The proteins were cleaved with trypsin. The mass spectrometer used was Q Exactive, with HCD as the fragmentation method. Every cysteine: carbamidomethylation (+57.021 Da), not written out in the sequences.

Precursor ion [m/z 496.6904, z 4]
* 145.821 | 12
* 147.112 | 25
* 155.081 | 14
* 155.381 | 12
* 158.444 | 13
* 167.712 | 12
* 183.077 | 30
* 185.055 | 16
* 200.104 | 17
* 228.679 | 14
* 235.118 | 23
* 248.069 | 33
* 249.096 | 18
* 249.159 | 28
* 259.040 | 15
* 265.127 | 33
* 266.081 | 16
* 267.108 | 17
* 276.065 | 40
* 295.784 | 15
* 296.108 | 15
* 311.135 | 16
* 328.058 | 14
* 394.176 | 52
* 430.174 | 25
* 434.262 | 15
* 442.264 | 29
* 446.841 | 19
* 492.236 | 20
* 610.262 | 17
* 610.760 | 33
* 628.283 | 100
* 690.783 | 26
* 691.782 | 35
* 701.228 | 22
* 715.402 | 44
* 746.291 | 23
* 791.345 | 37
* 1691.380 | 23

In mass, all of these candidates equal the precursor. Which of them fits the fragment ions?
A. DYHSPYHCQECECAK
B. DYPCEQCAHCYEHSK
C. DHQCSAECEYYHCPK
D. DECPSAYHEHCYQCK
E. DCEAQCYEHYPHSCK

E, which is DCEAQCYEHYPHSCK. Matches among the b and y ions: 1 for A, 1 for B, 1 for C, 1 for D and 7 for E.

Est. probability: 99%
Explained peaks: y1 = 147.112; a2 = 248.069; b2 = 276.065; y3 = 394.176; internal YEH = 430.174; y9++ = 610.760; y5 = 628.283; y10++ = 690.783; y11-NH3++ = 746.291; y6 = 791.345